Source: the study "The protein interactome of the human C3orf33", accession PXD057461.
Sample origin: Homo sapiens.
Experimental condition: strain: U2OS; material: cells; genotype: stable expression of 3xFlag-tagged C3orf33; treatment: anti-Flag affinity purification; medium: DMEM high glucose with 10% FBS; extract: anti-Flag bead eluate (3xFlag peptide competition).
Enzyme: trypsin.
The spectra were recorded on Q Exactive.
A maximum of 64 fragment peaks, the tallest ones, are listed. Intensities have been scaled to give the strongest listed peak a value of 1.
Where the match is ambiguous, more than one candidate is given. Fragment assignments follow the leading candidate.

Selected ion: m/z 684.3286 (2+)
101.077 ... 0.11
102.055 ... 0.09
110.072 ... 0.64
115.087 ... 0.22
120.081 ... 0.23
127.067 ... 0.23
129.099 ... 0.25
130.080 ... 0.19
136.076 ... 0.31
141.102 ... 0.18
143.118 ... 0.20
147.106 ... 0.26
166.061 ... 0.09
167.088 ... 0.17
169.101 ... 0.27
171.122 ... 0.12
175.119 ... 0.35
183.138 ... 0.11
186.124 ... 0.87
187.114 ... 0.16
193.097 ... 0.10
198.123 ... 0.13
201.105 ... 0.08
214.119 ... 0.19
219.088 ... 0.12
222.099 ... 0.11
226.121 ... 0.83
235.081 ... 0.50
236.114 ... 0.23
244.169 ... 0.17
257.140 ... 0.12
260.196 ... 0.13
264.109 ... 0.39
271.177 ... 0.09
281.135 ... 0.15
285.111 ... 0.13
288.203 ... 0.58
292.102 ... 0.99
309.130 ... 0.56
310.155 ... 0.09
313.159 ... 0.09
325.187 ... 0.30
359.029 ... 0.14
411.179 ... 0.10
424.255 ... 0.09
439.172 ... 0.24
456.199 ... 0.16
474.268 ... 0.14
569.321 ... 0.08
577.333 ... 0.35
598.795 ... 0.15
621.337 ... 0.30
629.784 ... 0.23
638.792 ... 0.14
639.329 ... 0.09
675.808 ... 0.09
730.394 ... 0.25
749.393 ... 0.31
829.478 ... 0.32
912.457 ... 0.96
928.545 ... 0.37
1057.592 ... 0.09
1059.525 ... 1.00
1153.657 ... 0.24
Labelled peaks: y1 at 175.12, y2 at 288.20, y4 at 474.27, y5 at 621.34, y6 at 749.39, y7 at 912.46, y8 at 1059.53, y9++ at 598.80, b2 at 309.13, b3 at 456.20, y2-NH3 at 271.18, b2-NH3 at 292.10, b3-NH3 at 439.17, a2 at 281.14, imm E at 102.06, imm H at 110.07, imm F at 120.08, imm Y at 136.08
Interpretation: [+57.0215]-NHFYQFGEIR (0.65); else NH[+57.0215]FYQFGEIR (0.15)
Localization is not certain.
Precursor neutral mass: 1366.643 Da